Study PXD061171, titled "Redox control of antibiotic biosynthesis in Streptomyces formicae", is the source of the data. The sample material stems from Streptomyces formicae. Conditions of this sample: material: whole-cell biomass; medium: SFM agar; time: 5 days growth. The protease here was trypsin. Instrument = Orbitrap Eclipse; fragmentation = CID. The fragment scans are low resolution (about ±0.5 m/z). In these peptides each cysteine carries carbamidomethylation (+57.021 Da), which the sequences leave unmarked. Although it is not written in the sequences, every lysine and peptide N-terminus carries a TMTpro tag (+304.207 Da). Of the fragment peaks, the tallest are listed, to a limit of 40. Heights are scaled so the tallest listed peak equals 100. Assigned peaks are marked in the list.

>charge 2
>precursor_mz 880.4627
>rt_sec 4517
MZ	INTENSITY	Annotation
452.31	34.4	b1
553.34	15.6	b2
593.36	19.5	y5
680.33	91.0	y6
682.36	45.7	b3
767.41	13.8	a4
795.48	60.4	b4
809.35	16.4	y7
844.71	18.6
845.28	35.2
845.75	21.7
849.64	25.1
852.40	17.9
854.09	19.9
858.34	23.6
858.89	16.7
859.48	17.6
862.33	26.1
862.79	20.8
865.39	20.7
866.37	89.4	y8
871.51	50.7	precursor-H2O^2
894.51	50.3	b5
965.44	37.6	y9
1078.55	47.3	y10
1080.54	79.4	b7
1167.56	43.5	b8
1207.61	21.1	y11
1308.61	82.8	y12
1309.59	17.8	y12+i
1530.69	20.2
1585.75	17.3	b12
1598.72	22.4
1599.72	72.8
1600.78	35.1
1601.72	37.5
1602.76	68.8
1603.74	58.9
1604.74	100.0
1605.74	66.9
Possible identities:
* FTELVGESPSAYR, 99%
Calculated monoisotopic mass: 1758.9113 Da
Precursor mass error: -0.3 ppm
Share of listed intensity explained: 53%
Bonds covered: 9 of 12
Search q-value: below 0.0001
Protein: Transcriptional regulator, AraC family (KY5_3763, A0A291QAR0)
Measured neutral mass: 1758.911 Da